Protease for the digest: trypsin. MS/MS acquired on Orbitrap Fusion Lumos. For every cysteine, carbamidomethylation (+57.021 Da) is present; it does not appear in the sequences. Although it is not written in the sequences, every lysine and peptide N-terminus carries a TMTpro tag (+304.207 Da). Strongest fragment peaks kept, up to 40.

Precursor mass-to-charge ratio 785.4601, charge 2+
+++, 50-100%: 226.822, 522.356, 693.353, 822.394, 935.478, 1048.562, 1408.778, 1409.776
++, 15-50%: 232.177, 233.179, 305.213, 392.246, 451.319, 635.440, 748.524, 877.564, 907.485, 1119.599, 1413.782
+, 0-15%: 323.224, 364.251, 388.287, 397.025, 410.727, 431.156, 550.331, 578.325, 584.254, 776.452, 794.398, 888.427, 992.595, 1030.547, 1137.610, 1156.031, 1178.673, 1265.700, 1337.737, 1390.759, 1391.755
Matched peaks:
y1 +K	451.32
y2 +A	522.36
y3 +I	635.44
y4 +I	748.52
y5 +E	877.56
y6 +D	992.60
y7 +W	1178.67
b1 +S	392.25
b2 +W	578.33
b3 +D	693.35
b4 +E	822.39
b5 +I	935.48
b6 +I	1048.56
b7 +A	1119.60
b6-18	1030.55
a1	364.25
a2	550.33
a4	794.40
a5	907.49
precursor-18^2+	776.45
int WDE	431.16
cleaved tag	305.21
Sequence: SWDEIIAK, probability 99%
Molecular formula: C60[13C]14H118N12[15N]4O20
Monoisotopic mass: 1568.9059 Da
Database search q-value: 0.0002
Observed mass: 1568.906 Da